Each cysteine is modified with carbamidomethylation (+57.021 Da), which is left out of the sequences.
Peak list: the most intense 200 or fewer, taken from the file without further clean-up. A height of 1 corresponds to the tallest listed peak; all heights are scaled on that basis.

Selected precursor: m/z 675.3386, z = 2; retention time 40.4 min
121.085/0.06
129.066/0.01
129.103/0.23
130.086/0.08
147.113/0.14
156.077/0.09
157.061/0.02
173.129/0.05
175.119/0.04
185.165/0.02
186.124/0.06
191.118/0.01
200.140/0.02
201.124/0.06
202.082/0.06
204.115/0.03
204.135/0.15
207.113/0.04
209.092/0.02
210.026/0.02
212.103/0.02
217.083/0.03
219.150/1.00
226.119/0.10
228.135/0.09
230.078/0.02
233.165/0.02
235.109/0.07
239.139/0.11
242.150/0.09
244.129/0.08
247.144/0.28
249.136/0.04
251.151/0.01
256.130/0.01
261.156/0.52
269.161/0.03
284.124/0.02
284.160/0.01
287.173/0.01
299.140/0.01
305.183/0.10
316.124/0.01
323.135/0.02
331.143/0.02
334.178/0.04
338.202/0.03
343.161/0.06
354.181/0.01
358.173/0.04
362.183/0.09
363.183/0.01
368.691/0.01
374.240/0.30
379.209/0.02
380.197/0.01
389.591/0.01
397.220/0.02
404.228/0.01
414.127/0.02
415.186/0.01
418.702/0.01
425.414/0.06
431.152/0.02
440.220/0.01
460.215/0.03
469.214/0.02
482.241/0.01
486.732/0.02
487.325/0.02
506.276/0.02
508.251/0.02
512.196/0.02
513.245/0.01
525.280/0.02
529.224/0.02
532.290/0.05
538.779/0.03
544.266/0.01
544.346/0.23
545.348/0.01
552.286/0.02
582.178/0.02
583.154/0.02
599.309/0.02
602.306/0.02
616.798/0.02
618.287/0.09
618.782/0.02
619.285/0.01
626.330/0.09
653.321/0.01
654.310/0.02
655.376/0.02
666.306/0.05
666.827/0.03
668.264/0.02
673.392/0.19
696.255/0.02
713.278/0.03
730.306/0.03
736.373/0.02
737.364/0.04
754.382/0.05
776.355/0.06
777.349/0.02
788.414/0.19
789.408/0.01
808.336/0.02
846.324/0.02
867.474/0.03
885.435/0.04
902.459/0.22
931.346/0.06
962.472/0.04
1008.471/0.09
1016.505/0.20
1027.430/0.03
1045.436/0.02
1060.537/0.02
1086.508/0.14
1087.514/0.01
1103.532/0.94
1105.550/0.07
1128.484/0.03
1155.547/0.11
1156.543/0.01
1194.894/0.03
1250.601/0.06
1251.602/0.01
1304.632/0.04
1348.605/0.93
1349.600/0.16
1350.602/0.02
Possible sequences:
  VFSNNDEGLINK (very strong, 99%)
Mods: none | Molecular formula: C58H92N16O21 | Monoisotopic mass: 1348.6623 Da | Precursor mass error: +0.3 ppm | Share of listed intensity explained: 55% | Bond coverage: 11 of 11 | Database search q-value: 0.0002 | Protein's organism: Homo sapiens | Measured neutral mass: 1348.663 Da | Order not fixed by the main ion series: none
Fragment annotation: 129.103 is y1-H2O, 130.086 is y1-NH3, 147.113 is y1, 200.140 is internal IN-CO, 202.082 is internal SN, 207.113 is internal FS-CO, 219.150 is a2, 228.135 is internal IN, 230.078 is internal ND, 235.109 is internal FS, 244.129 is y2-NH3, 247.144 is b2, 261.156 is y2, 316.124 is internal SNN, 334.178 is b3, 374.240 is y3, 431.152 is internal SNND, 487.325 is y4, 544.346 is y5, 545.348 is y5 isotope, 616.798 is y11-H2O++, 655.376 is y6-H2O, 666.827 is p-NH3++, 673.392 is y6, 788.414 is y7, 846.324 is b8-NH3, 885.435 is y8-NH3, 902.459 is y8, 1016.505 is y9, 1086.508 is y10-NH3, 1087.514 is y10-NH3 isotope, 1103.532 is y10, 1250.601 is y11, 1251.602 is y11 isotope

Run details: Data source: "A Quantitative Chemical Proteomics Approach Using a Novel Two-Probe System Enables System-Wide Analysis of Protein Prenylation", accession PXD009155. Species listed for the study: Homo sapiens and Mus musculus. Digestion of the proteins employed trypsin. Acquisition instrument: Q Exactive.